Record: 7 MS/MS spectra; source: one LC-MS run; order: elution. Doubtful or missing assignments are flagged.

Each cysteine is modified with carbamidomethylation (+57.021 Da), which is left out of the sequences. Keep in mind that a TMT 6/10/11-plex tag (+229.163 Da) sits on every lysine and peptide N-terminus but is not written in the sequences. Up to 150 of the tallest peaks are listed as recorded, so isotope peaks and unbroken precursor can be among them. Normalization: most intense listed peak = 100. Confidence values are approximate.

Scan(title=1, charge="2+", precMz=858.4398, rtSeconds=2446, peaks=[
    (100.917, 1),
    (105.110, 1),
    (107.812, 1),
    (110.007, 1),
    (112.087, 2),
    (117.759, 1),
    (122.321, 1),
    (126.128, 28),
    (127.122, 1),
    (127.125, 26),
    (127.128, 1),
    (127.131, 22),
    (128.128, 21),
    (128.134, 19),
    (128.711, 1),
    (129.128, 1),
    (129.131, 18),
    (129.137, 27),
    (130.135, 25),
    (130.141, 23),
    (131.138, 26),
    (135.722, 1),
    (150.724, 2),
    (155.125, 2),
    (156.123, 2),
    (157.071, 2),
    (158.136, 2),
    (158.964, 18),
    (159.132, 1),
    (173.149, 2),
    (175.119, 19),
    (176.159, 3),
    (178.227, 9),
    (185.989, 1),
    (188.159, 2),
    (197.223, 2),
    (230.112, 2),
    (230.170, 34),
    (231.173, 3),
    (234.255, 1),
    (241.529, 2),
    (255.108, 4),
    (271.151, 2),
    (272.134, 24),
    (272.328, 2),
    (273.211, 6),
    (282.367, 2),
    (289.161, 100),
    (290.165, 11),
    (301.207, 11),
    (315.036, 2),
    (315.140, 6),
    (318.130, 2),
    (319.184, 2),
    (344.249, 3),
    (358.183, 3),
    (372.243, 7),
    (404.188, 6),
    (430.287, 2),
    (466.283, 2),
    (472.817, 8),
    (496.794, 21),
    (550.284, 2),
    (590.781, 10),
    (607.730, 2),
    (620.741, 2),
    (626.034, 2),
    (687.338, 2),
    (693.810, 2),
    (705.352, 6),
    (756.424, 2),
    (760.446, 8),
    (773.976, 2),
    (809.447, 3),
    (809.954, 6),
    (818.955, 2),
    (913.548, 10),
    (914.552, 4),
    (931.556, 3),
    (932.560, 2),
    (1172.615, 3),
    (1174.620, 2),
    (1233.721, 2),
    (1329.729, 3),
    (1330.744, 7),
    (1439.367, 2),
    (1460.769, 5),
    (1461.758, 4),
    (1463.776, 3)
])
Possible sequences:
#1 AASKDT[Phospho]ISN[Deamidated]NR (confidence 40%)
Peak identities: 289.16: y2 | 230.17: cleaved tag | 126.13: reporter | 129.14: reporter | 131.14: reporter | 127.13: reporter | 130.14: reporter | 272.13: y2-NH3 | 130.14: reporter | 127.13: reporter | 128.13: reporter | 128.13: reporter | 175.12: y1 | 129.13: reporter | 290.17: y2 M+1 | 301.21: b1 | 913.55: b5-H2O | 372.24: b2 | 273.21: a1 | 404.19: y3 | 705.35: b9-H2O(2+) | 914.55: b5-H2O M+1 | 1329.73: b9-H3PO4 | 344.25: a2 | 809.45: p-H3PO4(2+) | 231.17: cleaved tag M+1 | 931.56: b5 | 932.56: b5 M+1 | 271.15: y2-H2O | 112.09: Imm-R-NH3 | 466.28: b5(2+) | 687.34: y6-H3PO4 | 127.12: reporter | 127.13: reporter | 129.13: reporter

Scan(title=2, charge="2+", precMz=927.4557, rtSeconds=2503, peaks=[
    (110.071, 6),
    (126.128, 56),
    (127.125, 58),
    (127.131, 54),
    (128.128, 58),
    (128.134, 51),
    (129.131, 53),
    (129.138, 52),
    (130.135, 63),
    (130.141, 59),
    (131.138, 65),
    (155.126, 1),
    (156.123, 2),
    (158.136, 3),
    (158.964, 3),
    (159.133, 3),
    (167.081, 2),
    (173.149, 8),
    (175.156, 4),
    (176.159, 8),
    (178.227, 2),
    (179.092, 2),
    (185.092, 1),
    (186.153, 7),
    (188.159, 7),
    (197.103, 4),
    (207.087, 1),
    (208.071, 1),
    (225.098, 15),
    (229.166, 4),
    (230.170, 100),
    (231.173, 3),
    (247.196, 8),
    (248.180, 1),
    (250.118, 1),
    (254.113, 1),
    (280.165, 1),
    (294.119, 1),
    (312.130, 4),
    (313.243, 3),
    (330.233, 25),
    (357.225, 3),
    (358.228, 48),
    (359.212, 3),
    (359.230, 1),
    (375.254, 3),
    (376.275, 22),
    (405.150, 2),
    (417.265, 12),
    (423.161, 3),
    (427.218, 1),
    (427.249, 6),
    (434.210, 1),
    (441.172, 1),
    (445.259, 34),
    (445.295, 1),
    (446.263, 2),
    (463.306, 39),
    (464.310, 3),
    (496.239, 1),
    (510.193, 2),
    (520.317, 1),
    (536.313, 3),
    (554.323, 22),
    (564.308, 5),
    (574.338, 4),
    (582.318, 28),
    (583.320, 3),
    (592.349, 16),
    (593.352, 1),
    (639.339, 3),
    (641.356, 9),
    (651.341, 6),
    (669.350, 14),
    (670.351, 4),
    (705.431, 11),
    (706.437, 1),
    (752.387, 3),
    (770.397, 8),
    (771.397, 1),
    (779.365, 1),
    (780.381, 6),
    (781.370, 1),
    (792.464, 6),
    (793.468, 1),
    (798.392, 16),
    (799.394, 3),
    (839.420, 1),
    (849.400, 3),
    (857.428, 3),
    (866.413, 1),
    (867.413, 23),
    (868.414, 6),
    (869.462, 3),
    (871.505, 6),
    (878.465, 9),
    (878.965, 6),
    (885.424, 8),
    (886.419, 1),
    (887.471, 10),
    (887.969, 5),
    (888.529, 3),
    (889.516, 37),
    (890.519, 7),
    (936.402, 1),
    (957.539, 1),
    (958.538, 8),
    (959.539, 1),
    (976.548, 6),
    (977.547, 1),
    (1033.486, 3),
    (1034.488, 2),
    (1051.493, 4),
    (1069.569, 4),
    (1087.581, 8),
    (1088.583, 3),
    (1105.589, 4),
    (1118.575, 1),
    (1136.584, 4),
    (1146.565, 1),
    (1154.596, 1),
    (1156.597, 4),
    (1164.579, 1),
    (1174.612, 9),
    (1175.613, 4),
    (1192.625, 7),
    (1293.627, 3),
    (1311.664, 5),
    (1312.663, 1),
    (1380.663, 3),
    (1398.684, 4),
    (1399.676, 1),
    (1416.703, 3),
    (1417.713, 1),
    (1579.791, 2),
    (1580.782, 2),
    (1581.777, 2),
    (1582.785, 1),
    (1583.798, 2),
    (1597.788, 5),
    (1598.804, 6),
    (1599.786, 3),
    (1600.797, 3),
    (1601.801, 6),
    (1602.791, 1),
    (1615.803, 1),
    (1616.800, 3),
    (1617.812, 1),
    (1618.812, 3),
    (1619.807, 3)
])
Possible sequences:
#1 QSHSESPS[Phospho]LQ[Deamidated]SK (confidence 90%)
Calculated monoisotopic mass: 1852.8974 Da
Taxon: Homo sapiens
Peak identities: 230.17: cleaved tag | 131.14: reporter | 130.14: reporter | 130.14: reporter | 127.13: reporter | 128.13: reporter | 126.13: reporter | 127.13: reporter | 129.13: reporter | 129.14: reporter | 128.13: reporter | 358.23: b1 | 463.31: y2 | 445.26: b2 | 582.32: b3 | 330.23: a1 | 867.41: b6-H2O | 554.32: a3 | 376.28: y1 | 798.39: b5 | 592.35: y3 | 225.10: int. SH | 669.35: b4 | 417.27: a2 | 705.43: y4 | 878.47: p-H3PO4(2+) | 1174.61: y9-H3PO4 | 641.36: a4 | 958.54: y7-H3PO4 | 1087.58: y8-H3PO4 | 885.42: b6 | 770.40: a5 | 878.97: p-H3PO4(2+) M+1 | 868.41: b6-H2O M+1 | 651.34: b4-H2O | 871.51: y6-H3PO4 | 110.07: Imm-H | 427.25: b2-H2O | 780.38: b5-H2O | 564.31: b3-H2O | 1311.66: y10-H3PO4 | 574.34: y3-H2O | 1051.49: b8-H3PO4 | 197.10: int. SH-CO | 1175.61: y9-H3PO4 M+1 | 312.13: int. SHS | 670.35: b4 M+1 | 1293.63: b10-H3PO4 | 583.32: b3 M+1 | 464.31: y2 M+1 | 857.43: a6 | 1380.66: b11-H3PO4 | 231.17: cleaved tag M+1 | 799.39: b5 M+1 | 1088.58: y8-H3PO4 M+1 | 446.26: b2 M+1 | 167.08: int. SP-H2O | 441.17: int. SHSE | 959.54: y7-H3PO4 M+1 | 359.23: b1 M+1 | 593.35: y3 M+1 | 1164.58: b9-H3PO4 | 207.09: int. SH-H2O | 781.37: b5-NH3 | 434.21: b6-H2O(2+) | 445.30: y2-H2O | 706.44: y4 M+1 | 1312.66: y10-H3PO4 M+1 | 294.12: int. SHS-H2O | 185.09: int. SP | 886.42: b6 M+1 | 771.40: a5 M+1

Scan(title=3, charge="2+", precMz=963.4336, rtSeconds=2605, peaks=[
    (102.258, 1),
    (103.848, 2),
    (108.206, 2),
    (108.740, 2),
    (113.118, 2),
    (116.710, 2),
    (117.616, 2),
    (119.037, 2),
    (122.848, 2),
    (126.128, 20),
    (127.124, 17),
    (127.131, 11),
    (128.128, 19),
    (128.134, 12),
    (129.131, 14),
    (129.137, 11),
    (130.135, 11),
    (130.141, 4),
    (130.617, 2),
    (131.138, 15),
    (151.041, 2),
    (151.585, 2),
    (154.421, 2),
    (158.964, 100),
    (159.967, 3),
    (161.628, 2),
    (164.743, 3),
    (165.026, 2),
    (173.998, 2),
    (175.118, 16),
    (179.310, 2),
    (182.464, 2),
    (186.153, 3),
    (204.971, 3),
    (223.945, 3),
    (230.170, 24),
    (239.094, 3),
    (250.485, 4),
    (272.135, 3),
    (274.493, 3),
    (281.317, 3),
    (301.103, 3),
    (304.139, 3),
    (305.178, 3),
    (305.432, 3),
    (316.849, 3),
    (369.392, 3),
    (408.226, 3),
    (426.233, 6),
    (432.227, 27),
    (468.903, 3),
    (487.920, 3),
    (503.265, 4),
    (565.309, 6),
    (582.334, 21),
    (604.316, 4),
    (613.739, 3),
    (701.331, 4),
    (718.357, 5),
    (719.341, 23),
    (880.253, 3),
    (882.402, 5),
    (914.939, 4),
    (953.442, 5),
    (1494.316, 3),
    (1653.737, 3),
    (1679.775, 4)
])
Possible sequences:
#1 SDATN[Deamidated]Y[Phospho]ASHSPPVNR (confidence 30%)
#2 SDATNYASHS[Phospho]PPVNR via the M+1 peak (confidence 20%)
#3 SDATNY[Phospho]ASHSPPVNR via the M+1 peak (confidence 20%)
#4 SDATNYAS[Phospho]HSPPVNR via the M+1 peak (confidence 5%)
Peak identities (best match): 432.23: b2 | 230.17: cleaved tag | 719.34: b5 | 582.33: y5 | 126.13: reporter | 128.13: reporter | 127.12: reporter | 175.12: y1 | 131.14: reporter | 129.13: reporter | 128.13: reporter | 129.14: reporter | 130.14: reporter | 127.13: reporter | 565.31: y5-NH3 | 130.14: reporter | 604.32: b4 | 701.33: b5-H2O | 503.27: b3 | 272.14: y2-NH3 | 408.23: int. PPVN

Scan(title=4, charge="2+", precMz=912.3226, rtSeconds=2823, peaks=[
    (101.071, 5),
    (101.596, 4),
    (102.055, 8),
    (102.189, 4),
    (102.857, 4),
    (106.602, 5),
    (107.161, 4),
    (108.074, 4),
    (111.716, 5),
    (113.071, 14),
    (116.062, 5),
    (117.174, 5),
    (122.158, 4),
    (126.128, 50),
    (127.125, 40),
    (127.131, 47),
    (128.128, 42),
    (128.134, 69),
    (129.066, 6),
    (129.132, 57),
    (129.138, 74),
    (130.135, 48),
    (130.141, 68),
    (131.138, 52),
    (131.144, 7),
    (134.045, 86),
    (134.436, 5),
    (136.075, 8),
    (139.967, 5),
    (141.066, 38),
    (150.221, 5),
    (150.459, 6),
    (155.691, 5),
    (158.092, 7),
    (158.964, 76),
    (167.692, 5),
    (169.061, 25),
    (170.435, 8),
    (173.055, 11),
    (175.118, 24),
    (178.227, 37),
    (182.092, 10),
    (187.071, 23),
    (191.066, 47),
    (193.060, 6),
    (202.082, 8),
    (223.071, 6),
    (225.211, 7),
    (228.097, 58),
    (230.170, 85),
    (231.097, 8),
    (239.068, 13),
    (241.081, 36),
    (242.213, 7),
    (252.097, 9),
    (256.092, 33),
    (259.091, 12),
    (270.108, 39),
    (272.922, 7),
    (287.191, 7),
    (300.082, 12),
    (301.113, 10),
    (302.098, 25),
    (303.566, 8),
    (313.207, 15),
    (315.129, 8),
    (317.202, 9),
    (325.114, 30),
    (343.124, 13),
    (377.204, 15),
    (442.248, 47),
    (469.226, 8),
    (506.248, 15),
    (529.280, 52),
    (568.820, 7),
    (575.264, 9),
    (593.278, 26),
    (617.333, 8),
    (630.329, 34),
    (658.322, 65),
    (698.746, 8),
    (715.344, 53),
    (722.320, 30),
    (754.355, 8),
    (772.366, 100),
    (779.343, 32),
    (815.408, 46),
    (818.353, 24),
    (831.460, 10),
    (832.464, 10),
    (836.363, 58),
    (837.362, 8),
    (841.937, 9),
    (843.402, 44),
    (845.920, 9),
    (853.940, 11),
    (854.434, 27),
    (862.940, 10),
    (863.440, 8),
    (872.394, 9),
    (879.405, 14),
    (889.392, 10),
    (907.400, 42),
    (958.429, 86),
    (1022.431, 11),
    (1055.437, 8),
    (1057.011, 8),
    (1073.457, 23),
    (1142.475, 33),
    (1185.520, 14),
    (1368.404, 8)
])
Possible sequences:
#1 M[Oxidation]ESEGGADDS[Phospho]AEEGD (confidence 99%)
Calculated monoisotopic mass: 1822.6291 Da
Taxon: Homo sapiens
Peak identities: 772.37: b6-CH4SO | 958.43: b8-CH4SO | 134.05: y1 | 230.17: cleaved tag | 129.14: reporter | 128.13: reporter | 130.14: reporter | 658.32: b4-CH4SO | 836.36: b6 | 129.13: reporter | 715.34: b5-CH4SO | 529.28: b3-CH4SO | 131.14: reporter | 126.13: reporter | 130.14: reporter | 127.13: reporter | 191.07: y2 | 442.25: b2-CH4SO | 843.40: b7-CH4SO | 128.13: reporter | 907.40: b7 | 127.13: reporter | 779.34: b5 | 722.32: b4 | 593.28: b3 | 302.10: y3-H2O | 818.35: b6-H2O | 1073.46: b9-CH4SO | 506.25: b2 | 377.20: b1 | 879.41: a7 | 1022.43: b8 | 173.06: y2-H2O | 889.39: b7-H2O | 301.11: int. GGAD | 575.26: b3-H2O | 837.36: b6 M+1 | 315.13: int. EGGA | 102.06: Imm-E | 131.14: reporter

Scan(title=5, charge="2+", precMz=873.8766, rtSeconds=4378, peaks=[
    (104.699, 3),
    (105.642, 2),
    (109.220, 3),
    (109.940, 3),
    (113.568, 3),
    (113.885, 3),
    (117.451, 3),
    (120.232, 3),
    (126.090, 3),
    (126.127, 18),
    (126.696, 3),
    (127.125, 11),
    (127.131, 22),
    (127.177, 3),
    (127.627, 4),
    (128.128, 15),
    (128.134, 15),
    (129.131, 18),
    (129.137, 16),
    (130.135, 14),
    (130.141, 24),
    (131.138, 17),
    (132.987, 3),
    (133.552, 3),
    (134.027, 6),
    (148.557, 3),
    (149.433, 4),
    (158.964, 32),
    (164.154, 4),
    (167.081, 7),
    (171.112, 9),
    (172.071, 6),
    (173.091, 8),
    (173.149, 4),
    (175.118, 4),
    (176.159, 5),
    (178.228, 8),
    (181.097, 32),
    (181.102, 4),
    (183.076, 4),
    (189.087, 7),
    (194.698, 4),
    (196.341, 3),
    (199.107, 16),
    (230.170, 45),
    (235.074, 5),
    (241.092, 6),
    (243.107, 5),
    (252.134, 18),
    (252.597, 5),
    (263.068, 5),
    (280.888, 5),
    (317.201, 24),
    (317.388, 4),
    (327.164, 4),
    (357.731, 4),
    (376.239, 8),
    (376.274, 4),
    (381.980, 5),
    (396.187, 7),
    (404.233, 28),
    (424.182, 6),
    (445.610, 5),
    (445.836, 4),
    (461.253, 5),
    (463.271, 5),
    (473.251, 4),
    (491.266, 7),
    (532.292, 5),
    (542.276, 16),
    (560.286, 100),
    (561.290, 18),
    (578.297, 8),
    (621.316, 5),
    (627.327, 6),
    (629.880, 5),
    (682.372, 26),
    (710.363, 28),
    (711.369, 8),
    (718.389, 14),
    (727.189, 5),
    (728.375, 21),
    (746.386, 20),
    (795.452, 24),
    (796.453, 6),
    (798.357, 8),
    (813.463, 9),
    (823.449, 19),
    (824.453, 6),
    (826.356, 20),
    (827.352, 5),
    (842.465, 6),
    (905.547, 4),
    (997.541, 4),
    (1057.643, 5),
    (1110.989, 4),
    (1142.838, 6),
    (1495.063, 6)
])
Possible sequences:
#1 SSSSPALPTAGNCTS[Phospho] via the M+1 peak (confidence 25%)
#2 SSSSPALPT[Phospho]AGNCTS via the M+1 peak (confidence 15%)
#3 SSSSPALPTAGNCT[Phospho]S via the M+1 peak (confidence 10%)
The fragments leave the site open.
Peak identities (best match): 560.29: b4-H2O | 230.17: cleaved tag | 404.23: b2 | 317.20: b1 | 130.14: reporter | 127.13: reporter | 728.38: b6-H2O | 746.39: b6 | 129.13: reporter | 561.29: b4-H2O M+1 | 126.13: reporter | 131.14: reporter | 129.14: reporter | 128.13: reporter | 128.13: reporter | 130.14: reporter | 718.39: a6 | 127.13: reporter | 376.24: a2 | 578.30: b4 | 189.09: y2-H3PO4 | 491.27: b3 | 243.11: int. AGN | 463.27: a3 | 473.25: b3-H2O | 327.16: int. PTAG

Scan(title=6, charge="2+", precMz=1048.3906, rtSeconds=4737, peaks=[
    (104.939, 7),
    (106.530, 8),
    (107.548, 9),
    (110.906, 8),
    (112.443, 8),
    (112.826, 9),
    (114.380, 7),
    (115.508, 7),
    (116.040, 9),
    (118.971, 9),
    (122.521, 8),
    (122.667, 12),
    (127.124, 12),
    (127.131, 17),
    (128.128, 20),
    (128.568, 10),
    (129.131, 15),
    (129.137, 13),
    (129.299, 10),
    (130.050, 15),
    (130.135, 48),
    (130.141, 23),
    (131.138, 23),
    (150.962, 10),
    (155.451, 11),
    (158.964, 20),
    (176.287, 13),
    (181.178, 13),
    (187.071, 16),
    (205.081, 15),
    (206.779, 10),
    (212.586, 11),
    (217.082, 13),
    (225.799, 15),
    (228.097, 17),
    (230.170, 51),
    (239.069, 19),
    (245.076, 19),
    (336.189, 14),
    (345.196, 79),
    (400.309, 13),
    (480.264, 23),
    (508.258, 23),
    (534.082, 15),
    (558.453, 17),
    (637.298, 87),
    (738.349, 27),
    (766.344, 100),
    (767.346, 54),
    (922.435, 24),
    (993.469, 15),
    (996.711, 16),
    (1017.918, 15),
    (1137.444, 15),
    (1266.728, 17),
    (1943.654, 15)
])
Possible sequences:
#1 DYEEVGADS[Phospho]ADGEDEGE (confidence 90%)
Calculated monoisotopic mass: 2094.7630 Da
Taxon: Homo sapiens
Peak identities: 766.34: b4 | 637.30: b3 | 345.20: b1 | 767.35: b4 M+1 | 230.17: cleaved tag | 130.14: reporter | 738.35: a4 | 922.44: b6 | 480.26: a2 | 131.14: reporter | 508.26: b2 | 130.14: reporter | 128.13: reporter | 245.08: int. ED | 127.13: reporter | 187.07: y2-H2O | 129.13: reporter | 205.08: y2 | 130.05: y1-H2O | 993.47: b7 | 129.14: reporter | 217.08: int. ED-CO | 127.12: reporter

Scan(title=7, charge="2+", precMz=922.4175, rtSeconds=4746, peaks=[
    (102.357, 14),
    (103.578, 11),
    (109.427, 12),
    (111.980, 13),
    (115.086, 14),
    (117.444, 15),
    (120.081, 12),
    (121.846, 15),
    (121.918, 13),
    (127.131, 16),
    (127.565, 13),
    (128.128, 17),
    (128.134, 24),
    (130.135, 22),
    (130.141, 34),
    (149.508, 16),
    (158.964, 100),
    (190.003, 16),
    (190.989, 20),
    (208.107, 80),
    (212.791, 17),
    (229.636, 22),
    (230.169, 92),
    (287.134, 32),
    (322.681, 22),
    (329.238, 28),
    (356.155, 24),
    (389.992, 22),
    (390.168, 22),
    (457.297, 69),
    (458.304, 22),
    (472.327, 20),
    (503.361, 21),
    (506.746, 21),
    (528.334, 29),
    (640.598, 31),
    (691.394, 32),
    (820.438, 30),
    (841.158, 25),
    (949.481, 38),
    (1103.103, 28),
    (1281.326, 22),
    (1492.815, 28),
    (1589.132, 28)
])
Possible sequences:
#1 VQAYEEPSVASS[Phospho]PNG (confidence 90%)
Calculated monoisotopic mass: 1842.8240 Da
Taxon: Homo sapiens
Peak identities: 230.17: cleaved tag | 457.30: b2 | 949.48: b6 | 130.14: reporter | 287.13: y3 | 691.39: b4 | 820.44: b5 | 528.33: b3 | 329.24: b1 | 356.16: y4-H3PO4 | 128.13: reporter | 458.30: b2 M+1 | 130.14: reporter | 128.13: reporter | 127.13: reporter

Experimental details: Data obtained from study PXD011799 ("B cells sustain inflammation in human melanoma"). The sample was prepared from Homo sapiens. Sample conditions: material: EBV-immortalized B cells (peripheral blood and tumor-associated); extract: TiO2 phosphopeptide enrichment; fraction: 9. The digestion used trypsin. MS instrument: Orbitrap Fusion Lumos | fragmentation: HCD.